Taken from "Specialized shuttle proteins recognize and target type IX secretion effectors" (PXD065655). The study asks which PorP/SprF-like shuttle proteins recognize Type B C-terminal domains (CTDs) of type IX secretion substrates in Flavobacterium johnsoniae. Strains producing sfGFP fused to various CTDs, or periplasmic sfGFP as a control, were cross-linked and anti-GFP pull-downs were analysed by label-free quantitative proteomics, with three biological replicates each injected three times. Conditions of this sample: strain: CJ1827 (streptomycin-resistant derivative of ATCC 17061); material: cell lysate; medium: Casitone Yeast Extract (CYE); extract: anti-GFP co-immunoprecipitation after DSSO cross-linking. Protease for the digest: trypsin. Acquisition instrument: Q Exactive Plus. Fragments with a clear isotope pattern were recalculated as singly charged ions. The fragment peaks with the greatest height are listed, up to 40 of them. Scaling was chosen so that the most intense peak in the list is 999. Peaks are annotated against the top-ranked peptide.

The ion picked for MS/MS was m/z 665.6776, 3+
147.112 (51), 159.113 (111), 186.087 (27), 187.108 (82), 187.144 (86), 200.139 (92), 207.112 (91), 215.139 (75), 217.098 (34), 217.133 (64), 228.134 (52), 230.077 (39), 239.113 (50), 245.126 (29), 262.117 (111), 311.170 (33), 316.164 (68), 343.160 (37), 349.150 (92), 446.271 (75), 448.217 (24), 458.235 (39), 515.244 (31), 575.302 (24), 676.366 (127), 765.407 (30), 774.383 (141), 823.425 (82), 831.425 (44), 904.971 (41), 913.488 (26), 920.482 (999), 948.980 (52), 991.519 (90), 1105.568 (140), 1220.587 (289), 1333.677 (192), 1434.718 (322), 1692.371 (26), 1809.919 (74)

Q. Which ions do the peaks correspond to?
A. 147.11 = y1 +K, 446.27 = y4 +GNK, 676.37 = y6 +TE, 823.43 = y7 +F, 920.48 = y8 +P, 991.52 = y9 +A, 1105.57 = y10 +N, 1220.59 = y11 +D, 1333.68 = y12 +L, 1434.72 = y13 +T, 831.43 = y15^2+ +NL, 187.11 = b2 +VS, 448.22 = b4 +FN, 765.41 = y14-18^2+, 316.16 = b3-18, 159.11 = a2, 186.09 = internal-NA, 187.14 = internal-LT-28, 200.14 = internal-NL-28, 215.14 = internal-LT, 217.13 = internal-PF-28, 228.13 = internal-NL, 230.08 = internal-DN, 245.13 = internal-PF, 262.12 = internal-FN, 343.16 = internal-LDN, 349.15 = internal-SFN

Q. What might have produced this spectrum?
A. VSFNLTLDNAPFTEGNKK
Posterior probability: 99%

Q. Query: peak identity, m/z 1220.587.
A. m/z 1220.587 corresponds to y11, i.e. the last 11 residues (DNAPFTEGNKK), charge 1+.

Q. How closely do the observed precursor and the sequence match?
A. A theoretical m/z of 665.6776 puts the error at 0.0 ppm.